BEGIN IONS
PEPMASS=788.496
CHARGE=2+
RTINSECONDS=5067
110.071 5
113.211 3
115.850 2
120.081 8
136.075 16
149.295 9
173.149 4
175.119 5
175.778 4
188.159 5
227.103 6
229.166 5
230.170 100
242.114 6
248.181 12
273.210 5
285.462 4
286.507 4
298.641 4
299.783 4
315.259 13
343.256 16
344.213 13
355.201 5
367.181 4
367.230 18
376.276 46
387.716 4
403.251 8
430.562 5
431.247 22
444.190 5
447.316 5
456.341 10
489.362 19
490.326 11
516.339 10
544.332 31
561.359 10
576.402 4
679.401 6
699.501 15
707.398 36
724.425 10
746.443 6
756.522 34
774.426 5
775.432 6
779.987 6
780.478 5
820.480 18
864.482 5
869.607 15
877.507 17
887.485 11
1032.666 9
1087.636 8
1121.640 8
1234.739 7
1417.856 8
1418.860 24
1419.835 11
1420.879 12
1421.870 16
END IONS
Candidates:
- [TMT6plex]-NSLYLGPILK[TMT6plex]	99%
Modifications: a TMT 6/10/11-plex tag on the N-terminus and a TMT 6/10/11-plex tag on K10
Observed mass: 1574.977 Da
Cleavage: one end was not made by the enzyme
Fragment annotation: immonium Y 136.075; intact tag 230.170; b1 344.213; y1 376.276; a2 403.251; b2 431.247; y2 489.362; a3 516.339; b3 544.332; a4 679.401; y4 699.501; b4 707.398; y5 756.522; parent-NH3²⁺ 779.987; b5 820.480; y6 869.607; b6 877.507; y7 1032.666; b8 1087.636

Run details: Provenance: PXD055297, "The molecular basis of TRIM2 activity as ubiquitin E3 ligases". The study's record names Homo sapiens and Mus musculus. The digestion used trypsin. Which fragmentation method? HCD.